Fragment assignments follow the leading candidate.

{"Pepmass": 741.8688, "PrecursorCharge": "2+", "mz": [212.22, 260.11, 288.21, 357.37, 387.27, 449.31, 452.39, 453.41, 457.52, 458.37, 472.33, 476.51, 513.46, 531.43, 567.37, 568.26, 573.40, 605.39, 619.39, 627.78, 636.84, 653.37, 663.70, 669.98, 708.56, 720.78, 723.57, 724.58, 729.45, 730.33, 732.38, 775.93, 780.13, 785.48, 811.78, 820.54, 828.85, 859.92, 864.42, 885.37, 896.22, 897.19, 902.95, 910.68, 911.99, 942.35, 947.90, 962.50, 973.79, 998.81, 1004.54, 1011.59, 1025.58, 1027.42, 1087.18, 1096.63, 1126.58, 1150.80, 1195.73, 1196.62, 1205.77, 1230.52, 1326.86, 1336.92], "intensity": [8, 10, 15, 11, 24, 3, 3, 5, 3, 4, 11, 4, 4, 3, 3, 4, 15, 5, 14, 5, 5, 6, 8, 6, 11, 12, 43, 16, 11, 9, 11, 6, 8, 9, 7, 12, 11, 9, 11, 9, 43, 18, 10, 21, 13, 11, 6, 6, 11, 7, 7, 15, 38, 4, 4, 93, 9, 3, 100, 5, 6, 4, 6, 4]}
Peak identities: 357.37 = y3; 472.33 = y4; 619.39 = y5; 910.68 = y7; 1025.58 = y8; 513.46 = y8 2+; 1096.63 = y9; 1195.73 = y10; 1326.86 = y11; 288.21 = b2; 387.27 = b3; 458.37 = b4; 573.40 = b5; 864.42 = b7; 1011.59 = b8; 1126.58 = b9; 729.45 = y6-H2O; 260.11 = a2 or y2; 1196.62 = y10 iso1
Peptide call: (+57.02)-VMVADYQFDPLK (prob. 0.80)

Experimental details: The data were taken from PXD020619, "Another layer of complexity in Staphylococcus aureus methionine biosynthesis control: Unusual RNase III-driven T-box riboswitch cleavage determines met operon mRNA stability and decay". Sample: Staphylococcus aureus subsp. aureus str. Newman. Experimental condition: strain: Newman; material: cells; medium: chemically defined medium without methionine; treatment: methionine addition after methionine deprivation; dose: 10 mM methionine. The peptides result from digestion with trypsin. Fragment masses are of low resolution, good to about 0.5 m/z.